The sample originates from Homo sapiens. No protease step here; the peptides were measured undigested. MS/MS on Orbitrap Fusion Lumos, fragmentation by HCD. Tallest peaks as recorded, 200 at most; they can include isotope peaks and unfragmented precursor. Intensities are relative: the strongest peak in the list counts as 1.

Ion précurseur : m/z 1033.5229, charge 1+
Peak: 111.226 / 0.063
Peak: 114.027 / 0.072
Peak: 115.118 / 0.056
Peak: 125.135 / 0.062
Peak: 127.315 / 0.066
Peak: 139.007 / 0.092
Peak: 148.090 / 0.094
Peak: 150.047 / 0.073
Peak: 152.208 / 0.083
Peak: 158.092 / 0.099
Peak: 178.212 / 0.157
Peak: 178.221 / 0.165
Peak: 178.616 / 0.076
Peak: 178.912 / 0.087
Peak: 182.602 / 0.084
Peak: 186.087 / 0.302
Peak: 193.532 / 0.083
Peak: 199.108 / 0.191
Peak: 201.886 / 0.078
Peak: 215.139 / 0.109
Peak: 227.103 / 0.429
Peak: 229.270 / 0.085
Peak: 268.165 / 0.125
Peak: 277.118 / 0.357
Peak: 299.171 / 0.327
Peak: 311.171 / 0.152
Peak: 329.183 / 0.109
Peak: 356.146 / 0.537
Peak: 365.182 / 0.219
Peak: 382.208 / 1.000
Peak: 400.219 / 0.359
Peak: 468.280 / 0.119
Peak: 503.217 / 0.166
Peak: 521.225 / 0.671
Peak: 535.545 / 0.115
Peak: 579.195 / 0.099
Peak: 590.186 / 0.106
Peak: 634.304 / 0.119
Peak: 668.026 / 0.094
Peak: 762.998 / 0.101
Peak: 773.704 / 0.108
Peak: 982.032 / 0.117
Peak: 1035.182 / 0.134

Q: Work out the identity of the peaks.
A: 158.092 is a(2), 186.087 is b(2), 277.118 is y(2)-H2O, 299.171 is b(3), 356.146 is int(PEE), 382.208 is b(4)-H2O, 400.219 is b(4), 503.217 is y(4)-H2O, 521.225 is y(4), 634.304 is y(5)

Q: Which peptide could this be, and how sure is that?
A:
1) NAITLPEEF - 0.98

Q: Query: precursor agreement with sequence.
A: theoretical_mz=1033.5201; error=+2.8 ppm.

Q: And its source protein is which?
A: Double-strand-break repair protein rad21-like protein 1 (RAD21L1, Q9H4I0), residues 106 to 114; it is shared, with other genes numbering 1.

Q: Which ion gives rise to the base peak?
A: The annotation at m/z 382.208 is b(4)-H2O, which stands for the first 4 residues (NAIT), charge 1+ after loss of water.